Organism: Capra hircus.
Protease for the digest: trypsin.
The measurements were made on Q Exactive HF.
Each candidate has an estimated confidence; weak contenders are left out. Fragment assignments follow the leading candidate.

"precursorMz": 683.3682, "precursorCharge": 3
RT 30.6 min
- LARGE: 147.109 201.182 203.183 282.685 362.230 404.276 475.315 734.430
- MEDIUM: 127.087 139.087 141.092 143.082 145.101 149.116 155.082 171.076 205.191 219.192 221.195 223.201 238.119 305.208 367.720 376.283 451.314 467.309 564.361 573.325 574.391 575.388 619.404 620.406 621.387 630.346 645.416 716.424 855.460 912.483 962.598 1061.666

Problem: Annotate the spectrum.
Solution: {"451.314": "y1", "564.361": "y2", "282.685": "y2^2", "621.387": "y3", "734.430": "y4", "367.720": "y4^2", "362.230": "b1", "573.325": "b3", "630.346": "b4", "855.460": "b6", "912.483": "b7", "716.424": "y4-H2O", "305.208": "whole tag"}

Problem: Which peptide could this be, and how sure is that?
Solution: (+304.21)-GPNGPQGPTGFP(+15.99)GP(+15.99)K(+304.21), fairly high